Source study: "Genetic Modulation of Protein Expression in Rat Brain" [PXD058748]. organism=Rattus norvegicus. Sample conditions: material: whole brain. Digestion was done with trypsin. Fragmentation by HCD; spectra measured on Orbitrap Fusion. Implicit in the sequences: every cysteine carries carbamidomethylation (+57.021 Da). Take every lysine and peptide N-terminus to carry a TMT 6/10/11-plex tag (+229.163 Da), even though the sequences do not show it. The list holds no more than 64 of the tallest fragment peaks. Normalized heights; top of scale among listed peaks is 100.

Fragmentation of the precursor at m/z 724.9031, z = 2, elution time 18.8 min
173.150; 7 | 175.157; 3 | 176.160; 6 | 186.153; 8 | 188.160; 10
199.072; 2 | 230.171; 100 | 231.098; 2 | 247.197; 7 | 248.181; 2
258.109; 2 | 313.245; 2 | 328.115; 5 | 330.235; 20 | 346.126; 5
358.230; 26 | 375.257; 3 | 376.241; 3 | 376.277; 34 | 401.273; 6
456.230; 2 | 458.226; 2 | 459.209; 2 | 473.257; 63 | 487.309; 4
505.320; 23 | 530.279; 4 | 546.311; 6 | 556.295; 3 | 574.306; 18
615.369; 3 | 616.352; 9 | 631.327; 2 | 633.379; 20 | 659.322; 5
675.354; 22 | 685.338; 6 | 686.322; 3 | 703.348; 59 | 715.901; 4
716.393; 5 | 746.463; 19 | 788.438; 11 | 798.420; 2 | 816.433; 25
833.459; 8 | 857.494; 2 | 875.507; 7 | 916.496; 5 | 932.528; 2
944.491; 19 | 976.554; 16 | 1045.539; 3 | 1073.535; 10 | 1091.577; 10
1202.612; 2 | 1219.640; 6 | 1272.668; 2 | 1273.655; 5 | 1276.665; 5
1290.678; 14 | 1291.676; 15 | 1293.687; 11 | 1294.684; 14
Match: QDTELQEK (99%)
Modified residues: only the fixed ones; Chemical formula: C56[13C]8H107N13[15N]2O22; Monoisotopic mass: 1447.7924 Da; Precursor mass error: -0.5 ppm; Precursor neutral mass: 1447.792 Da; Residues the ladder does not order: none
Annotated peaks:
cleaved tag 230.17
int TE 231.10
int QE 258.11
int DTE-H2O 328.12
a1 330.24
int DTE 346.13
b1 358.23
y1 376.28
b2-NH3 456.23
int DTEL 459.21
b2 473.26
y2-H2O 487.31
y2 505.32
a3 546.31
b3-H2O 556.30
b3 574.31
y3-H2O 615.37
y3-NH3 616.35
y3 633.38
a4 675.35
b4-H2O 685.34
b4-NH3 686.32
b4 703.35
precursor-H2O(2+) 715.90
precursor-NH3(2+) 716.39
y4 746.46
a5 788.44
b5-H2O 798.42
b5 816.43
y5-H2O 857.49
y5 875.51
a6 916.50
b6 944.49
y6 976.55
a7 1045.54
b7 1073.54
y7 1091.58